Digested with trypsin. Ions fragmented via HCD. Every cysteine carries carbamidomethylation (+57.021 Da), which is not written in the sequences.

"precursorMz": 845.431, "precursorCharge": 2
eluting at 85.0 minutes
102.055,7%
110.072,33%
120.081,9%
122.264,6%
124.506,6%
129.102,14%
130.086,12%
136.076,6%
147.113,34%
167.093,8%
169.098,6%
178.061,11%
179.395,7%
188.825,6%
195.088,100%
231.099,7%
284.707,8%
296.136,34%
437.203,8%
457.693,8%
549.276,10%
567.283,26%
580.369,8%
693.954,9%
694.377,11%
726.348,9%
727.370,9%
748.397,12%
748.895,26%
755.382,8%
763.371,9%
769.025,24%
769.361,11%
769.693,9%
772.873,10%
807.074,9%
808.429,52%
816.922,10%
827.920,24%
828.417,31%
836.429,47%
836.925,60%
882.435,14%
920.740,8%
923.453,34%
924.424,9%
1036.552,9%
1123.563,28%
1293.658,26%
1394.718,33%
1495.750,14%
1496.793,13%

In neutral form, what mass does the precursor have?
A neutral mass of 1688.847 Da follows from (m/z − 1.00728) × 2.

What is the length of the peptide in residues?
15 residues.

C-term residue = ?
Lysine, written K.

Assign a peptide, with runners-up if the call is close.
GHTTGLSLN(deam)NDRLYK (99%)

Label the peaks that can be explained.
147.11 is y1, 694.38 is y5, 808.43 is y6, 923.45 is y7, 1036.55 is y8, 1123.56 is y9, 1293.66 is y11, 1394.72 is y12, 1495.75 is y13, 748.40 is y13^2, 816.92 is y14^2, 195.09 is b2, 296.14 is b3, 567.28 is b6, 882.44 is b9, 129.10 is y1-H2O, 130.09 is y1-NH3, 549.28 is b6-H2O, 763.37 is b14-H2O^2, 167.09 is a2, 836.43 is parent-H2O^2, 836.93 is parent-NH3^2, 110.07 is imm. H, 136.08 is imm. Y

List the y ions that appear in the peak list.
y1, y5, y6, y7, y8, y9, y11, y12, y13 and y14.